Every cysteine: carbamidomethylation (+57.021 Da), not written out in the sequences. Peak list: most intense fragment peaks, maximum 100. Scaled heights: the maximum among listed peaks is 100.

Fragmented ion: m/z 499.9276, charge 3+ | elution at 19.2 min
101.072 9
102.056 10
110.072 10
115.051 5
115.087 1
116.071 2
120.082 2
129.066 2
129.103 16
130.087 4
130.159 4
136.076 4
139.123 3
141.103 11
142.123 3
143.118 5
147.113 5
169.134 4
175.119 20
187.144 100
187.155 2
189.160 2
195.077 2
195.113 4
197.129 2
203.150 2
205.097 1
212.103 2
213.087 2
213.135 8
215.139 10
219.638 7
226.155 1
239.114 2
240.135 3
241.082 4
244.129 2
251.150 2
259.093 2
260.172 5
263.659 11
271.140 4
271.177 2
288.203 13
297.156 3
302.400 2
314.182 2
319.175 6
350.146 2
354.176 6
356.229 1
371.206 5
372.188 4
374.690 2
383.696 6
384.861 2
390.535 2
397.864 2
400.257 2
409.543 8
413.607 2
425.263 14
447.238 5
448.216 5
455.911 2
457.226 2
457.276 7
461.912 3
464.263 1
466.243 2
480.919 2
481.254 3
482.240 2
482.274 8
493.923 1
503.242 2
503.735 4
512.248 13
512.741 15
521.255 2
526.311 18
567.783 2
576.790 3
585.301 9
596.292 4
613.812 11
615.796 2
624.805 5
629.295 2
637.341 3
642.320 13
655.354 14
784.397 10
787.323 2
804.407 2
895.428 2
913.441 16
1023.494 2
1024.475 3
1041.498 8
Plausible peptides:
1. TLK[+114.0429]QEEETHIR | secure
Modifications: a diglycine remnant of ubiquitin on K3
Calculated monoisotopic mass: 1496.7583 Da
Precursor mass error: +1.8 ppm
Explained intensity: 63%
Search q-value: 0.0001
Taxon: Homo sapiens
Annotated peaks: a2 187.144; y1 175.119; y4 526.311; y7 913.441; y8-NH3²⁺ 512.741; y3 425.263; y5 655.354; y2 288.203; y8-H2O²⁺ 512.248; y9²⁺ 642.320; y4²⁺ 263.659; imm E 102.056; imm H 110.072; y6 784.397; b2 215.139; imm Q 101.072; y3²⁺ 213.135; y8 1041.498; b3 457.276; y6-H2O²⁺ 383.696; y5-H2O²⁺ 319.175; y7-H2O²⁺ 448.216; K[+114.0429]Q internal 371.206; EE-H2O internal 241.082; y8-NH3 1024.475; y5-H2O 637.341; y7-H2O 895.428; y7²⁺ 457.226; HI internal 251.150; y8²⁺ 521.255; b2-H2O 197.129; y10³⁺ 466.243; y2-NH3 271.177; EE internal 259.093; TH internal 239.114; y8-H2O 1023.494; precursor-H2O³⁺ 493.923; LK[+114.0429] internal 356.229

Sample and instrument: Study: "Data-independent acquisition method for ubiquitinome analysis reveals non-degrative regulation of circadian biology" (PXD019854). Origin (species): Homo sapiens. Conditions of this sample: strain: U2OS; material: cells; treatment: MG132 (proteasome inhibitor); dose: 10 µM; time: 4 h; medium: DMEM with 10% fetal bovine serum; extract: diGly (K-ε-GG) antibody enrichment; fraction: pool P2. enzyme=trypsin. Instrument: Q Exactive (fragmentation by HCD).